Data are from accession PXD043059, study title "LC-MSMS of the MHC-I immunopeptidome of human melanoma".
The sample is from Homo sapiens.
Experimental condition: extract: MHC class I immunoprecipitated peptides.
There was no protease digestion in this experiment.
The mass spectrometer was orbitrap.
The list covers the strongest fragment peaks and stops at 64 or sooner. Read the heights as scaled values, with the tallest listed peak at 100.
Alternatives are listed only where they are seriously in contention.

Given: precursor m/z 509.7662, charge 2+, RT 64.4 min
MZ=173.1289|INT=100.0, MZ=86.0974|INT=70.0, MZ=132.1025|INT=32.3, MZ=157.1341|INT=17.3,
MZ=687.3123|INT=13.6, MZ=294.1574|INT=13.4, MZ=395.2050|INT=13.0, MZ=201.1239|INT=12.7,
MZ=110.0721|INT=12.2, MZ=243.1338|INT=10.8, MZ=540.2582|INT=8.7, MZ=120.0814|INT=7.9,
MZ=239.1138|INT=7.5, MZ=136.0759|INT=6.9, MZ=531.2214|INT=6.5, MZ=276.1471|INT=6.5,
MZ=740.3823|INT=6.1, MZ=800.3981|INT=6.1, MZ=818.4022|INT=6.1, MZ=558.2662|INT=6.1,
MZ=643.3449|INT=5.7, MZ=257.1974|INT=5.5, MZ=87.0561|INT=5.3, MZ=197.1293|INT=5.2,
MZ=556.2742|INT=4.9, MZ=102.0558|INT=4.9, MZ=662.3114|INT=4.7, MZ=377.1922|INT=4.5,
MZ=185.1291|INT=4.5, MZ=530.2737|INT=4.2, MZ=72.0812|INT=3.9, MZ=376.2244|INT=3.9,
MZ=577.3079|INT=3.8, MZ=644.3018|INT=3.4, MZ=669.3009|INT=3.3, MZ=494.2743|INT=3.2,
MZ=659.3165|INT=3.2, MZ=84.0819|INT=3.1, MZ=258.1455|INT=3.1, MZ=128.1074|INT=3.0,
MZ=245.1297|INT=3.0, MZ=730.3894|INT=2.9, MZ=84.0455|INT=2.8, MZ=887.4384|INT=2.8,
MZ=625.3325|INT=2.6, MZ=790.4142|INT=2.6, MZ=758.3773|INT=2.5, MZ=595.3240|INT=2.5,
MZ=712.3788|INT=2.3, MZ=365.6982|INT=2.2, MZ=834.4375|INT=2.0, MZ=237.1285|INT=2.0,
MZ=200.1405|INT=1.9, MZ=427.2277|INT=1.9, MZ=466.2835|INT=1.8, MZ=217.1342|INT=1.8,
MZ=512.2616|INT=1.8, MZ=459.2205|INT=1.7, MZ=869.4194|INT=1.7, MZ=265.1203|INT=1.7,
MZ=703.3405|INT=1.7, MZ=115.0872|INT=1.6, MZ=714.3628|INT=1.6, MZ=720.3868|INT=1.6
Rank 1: SLGVHTYEL (99%)
Elemental formula: C46H71N11O15 | Explained intensity: 70% | Protein match: Cathepsin K (CTSK, P43235) | Precursor neutral mass: 1017.518 Da
Peak assignments:
132.1025,y1
662.3114,y5
818.4022,y7
201.1239,b2
258.1455,b3
494.2743,b5
595.3240,b6
758.3773,b7
887.4384,b8
243.1338,y2-H2O
644.3018,y5-H2O
800.3981,y7-H2O
577.3079,b6-H2O
740.3823,b7-H2O
869.4194,b8-H2O
173.1289,a2
730.3894,a7
239.1138,internal-HT
265.1203,internal-TY
294.1574,internal-GVH
395.2050,internal-GVHT
531.2214,internal-HTYE
72.0812,imm V
84.0455,imm E-H2O
86.0974,imm L/I
102.0558,imm E
110.0721,imm H
136.0759,imm Y